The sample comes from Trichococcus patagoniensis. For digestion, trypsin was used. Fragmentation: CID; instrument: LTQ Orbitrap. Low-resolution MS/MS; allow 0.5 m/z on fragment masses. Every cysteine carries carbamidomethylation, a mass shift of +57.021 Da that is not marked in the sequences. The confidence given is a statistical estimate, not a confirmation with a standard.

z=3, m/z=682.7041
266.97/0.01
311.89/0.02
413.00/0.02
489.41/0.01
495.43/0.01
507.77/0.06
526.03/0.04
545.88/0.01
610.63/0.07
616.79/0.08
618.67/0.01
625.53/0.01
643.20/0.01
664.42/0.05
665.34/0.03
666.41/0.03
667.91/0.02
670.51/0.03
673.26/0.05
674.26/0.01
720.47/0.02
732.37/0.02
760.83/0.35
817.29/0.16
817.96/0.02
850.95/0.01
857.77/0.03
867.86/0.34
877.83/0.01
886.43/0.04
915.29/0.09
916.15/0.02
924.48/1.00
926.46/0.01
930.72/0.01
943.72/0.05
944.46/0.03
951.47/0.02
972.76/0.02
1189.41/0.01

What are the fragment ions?
y13^2 at 760.83, y13^3 at 507.77, y14^2 +I at 817.29, y15^2 +T at 867.86, y16^2 +L at 924.48, y16^3 at 616.79, y16-H2O^2 at 915.29

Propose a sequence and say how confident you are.
VVLTIGEDELNNKQAQFK
Reliability: secure, 99%

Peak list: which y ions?
y13, y14, y15 and y16.

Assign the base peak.
You are looking at y16^2 at m/z 924.48, which corresponds to the last 16 residues (LTIGEDELNNKQAQFK), charge 2+.